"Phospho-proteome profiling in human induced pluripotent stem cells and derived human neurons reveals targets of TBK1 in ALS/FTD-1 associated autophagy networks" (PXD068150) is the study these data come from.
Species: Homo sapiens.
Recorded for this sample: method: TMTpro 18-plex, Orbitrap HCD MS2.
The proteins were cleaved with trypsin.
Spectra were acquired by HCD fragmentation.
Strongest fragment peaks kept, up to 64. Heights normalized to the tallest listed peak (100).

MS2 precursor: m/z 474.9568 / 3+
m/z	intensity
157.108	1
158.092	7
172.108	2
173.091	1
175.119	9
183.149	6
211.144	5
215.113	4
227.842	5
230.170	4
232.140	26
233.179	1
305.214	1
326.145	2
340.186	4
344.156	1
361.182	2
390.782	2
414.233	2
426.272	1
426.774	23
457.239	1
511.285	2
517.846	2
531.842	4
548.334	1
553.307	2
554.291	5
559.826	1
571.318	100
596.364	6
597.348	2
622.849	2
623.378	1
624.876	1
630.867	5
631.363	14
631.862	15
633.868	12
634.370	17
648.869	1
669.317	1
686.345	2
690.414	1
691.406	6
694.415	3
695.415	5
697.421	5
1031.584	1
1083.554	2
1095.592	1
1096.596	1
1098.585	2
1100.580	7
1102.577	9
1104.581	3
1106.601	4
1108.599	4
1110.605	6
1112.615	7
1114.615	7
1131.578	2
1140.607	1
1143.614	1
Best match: (tmtpro)-K(tmtpro)DPLEGR
Assignment confidence: firm
Modifications: a TMTpro tag on the N-terminus and a TMTpro tag on K1
Monoisotopic mass: 1421.8488 Da
Explained intensity: 55%
Protein's organism: Homo sapiens
Observed mass: 1421.849 Da
Order not shown by the fragments: P3-L4
Explained peaks: 175.119 y1; 232.140 y2; 361.182 y3; 571.318 y5; 686.345 y6; 426.774 b2²⁺; 531.842 b4²⁺; 596.364 b5²⁺; 624.876 b6²⁺; 157.108 y1-H2O; 158.092 y1-NH3; 215.113 y2-NH3; 344.156 y3-NH3; 457.239 y4-NH3; 553.307 y5-H2O; 554.291 y5-NH3; 669.317 y6-NH3; 183.149 int PL-CO; 211.144 int PL; 340.186 int PLE; 305.214 tag ion